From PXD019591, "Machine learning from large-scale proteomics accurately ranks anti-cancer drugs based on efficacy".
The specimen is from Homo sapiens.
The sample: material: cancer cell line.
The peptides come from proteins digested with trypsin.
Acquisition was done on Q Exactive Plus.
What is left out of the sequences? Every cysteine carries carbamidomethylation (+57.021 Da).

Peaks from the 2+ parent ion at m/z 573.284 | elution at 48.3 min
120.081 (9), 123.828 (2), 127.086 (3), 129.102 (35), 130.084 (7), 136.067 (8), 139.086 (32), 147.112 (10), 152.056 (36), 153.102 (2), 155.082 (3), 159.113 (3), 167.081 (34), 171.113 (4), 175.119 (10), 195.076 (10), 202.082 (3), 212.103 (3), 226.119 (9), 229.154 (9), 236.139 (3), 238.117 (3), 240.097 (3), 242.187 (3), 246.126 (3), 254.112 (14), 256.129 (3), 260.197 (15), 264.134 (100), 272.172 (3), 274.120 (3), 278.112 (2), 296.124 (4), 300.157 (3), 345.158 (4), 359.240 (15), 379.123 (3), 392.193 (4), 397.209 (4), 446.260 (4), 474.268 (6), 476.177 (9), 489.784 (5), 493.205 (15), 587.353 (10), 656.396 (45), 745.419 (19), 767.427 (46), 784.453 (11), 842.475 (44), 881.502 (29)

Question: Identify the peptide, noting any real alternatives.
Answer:
- S[+79.9663]PPQPLGELK [0.99]

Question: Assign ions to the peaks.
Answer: b3-H3PO4 (264.134); y7-NH3 (767.427); y6 (656.396); y1-H2O (129.102); b2-H3PO4 (167.081); y8 (881.502); y2 (260.197); y7 (784.453); y1 (147.112); internal PQ (226.119); y1-NH3 (130.084); y9++ (489.784); internal PLGE (397.209); y4 (446.260); b4-H3PO4 (392.193); internal LG (171.113); y2-H2O (242.187); internal LGE (300.157)

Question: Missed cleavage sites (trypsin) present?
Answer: None.

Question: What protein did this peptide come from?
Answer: Uncharacterized protein MISP3 (MISP3, Q96FF7), residues 91 to 100.

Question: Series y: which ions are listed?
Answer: y1, y2, y4, y6, y7, y8 and y9.

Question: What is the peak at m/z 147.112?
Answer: Peak m/z 147.112 -> y1: the last residue (K), charge 1+.